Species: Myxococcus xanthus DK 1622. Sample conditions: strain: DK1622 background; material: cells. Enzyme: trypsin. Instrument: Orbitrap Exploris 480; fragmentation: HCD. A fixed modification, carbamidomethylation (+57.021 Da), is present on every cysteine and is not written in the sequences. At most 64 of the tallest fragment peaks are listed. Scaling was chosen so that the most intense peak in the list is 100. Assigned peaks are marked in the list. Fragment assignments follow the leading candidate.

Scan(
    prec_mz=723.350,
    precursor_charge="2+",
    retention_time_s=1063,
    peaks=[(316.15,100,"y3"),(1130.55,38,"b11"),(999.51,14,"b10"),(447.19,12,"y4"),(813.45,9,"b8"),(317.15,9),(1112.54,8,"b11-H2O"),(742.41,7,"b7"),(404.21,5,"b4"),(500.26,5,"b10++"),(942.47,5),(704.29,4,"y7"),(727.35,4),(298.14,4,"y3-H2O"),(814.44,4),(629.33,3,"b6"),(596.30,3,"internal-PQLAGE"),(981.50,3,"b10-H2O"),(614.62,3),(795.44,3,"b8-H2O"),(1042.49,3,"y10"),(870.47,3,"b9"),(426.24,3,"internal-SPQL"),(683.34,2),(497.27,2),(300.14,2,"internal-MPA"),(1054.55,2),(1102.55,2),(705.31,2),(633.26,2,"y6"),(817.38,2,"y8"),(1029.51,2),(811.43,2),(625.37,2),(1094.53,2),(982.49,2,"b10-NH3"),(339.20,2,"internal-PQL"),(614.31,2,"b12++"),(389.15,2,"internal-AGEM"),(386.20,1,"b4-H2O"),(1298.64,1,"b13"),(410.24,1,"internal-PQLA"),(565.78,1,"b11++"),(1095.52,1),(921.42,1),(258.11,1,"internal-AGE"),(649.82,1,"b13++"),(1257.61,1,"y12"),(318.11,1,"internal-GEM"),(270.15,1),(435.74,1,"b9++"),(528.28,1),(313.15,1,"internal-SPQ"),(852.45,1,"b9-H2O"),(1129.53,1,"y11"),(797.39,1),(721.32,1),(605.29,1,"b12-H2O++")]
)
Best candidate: TSKSPQLAGEMPAE
Chance of being right: 0.99
Calculated monoisotopic mass: 1444.6868 Da
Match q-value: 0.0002
Protein match: Phosphoribosyl transferase domain protein (MXAN_1075, Q1DDD8)
Location: 151-164
Termini: one end was not made by the enzyme